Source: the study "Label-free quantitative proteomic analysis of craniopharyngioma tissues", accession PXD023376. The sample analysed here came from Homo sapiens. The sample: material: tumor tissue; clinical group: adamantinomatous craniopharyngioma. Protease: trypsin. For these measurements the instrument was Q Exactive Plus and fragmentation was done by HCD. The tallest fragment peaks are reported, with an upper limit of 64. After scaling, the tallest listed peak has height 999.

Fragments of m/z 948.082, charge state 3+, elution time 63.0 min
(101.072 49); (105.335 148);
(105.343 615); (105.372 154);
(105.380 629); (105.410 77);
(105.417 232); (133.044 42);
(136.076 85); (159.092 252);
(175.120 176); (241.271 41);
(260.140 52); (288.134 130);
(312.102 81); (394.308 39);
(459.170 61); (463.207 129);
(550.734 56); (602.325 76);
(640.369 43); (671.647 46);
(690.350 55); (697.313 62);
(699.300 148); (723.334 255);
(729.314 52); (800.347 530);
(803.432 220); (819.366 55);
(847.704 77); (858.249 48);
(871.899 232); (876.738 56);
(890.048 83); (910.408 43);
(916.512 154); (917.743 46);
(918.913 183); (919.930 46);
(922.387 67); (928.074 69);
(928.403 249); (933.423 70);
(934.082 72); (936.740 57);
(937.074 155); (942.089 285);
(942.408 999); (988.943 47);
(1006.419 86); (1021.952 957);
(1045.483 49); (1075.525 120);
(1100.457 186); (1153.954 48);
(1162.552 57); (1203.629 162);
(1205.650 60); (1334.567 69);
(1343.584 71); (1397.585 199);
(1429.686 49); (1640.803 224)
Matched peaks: y1 175.120, y3 463.207, y5 729.314, y6 800.347, y9 1100.457, y9^2+ 550.734, y12 1397.585, y12^2+ 699.300, y15^2+ 918.913, y21^3+ 876.738, b3 312.102, b4 459.170, b8 1006.419, b11^2+ 723.334, b14^2+ 871.899, b17^2+ 1021.952, b22^2+ 1334.567, y15-17^2+ 910.408, y17-17^2+ 1045.483, parent-18^3+ 942.089, parent-17^3+ 942.408, immonium Q 101.072, immonium C(cam) 133.044, immonium Y 136.076, immonium W 159.092
Sequence: C[+39.9949]APFYNNRPWRPAEGQDAHEC[+57.0215]QR
ID confidence: 0.40
Other possibilities: other, probability 0.60